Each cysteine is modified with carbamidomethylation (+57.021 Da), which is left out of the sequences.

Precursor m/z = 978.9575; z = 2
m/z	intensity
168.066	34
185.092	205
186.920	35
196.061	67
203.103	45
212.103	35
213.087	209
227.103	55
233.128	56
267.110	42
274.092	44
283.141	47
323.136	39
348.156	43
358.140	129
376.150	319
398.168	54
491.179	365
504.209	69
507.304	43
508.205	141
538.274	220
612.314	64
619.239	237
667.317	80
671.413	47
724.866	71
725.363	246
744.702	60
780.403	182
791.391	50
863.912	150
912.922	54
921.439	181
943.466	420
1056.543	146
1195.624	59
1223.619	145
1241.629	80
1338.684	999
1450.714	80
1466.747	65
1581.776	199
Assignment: DPYDQPNAIYIERHEP
Assignment confidence: 0.99
Molecular formula: C87H125N23O29 | Bonds covered: 11 of 15 | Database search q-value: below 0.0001 | Protein: Sortilin-related receptor (Sorl1, O88307) | Position in protein: 256-271 | Neutral mass: 1955.900 Da
Assigned peaks: 185.092 -> a(2) | 212.103 -> int(PN) | 213.087 -> b(2) | 227.103 -> y(2)-H2O | 267.110 -> int(HE) | 283.141 -> int(PNA) | 348.156 -> a(3) | 358.140 -> b(3)-H2O | 376.150 -> b(3) | 491.179 -> b(4) | 504.209 -> int(PYDQ) | 538.274 -> y(4) | 612.314 -> y(10)-H2O++ | 619.239 -> b(5) | 667.317 -> y(5) | 724.866 -> y(12)-H2O++ | 725.363 -> y(12)-NH3++ | 780.403 -> y(6) | 791.391 -> y(13)++ | 863.912 -> y(14)-H2O++ | 912.922 -> b(15)-NH3++ | 921.439 -> b(15)++ | 943.466 -> y(7) | 1056.543 -> y(8) | 1223.619 -> y(10)-H2O | 1241.629 -> y(10) | 1338.684 -> y(11) | 1466.747 -> y(12) | 1581.776 -> y(13)

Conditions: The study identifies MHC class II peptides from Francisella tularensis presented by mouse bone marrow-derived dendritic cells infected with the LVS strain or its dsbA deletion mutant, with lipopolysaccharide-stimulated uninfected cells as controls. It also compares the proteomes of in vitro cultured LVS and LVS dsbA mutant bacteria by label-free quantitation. Take into account that no protease digestion was applied to these peptides. The instrument in this experiment was Q Exactive.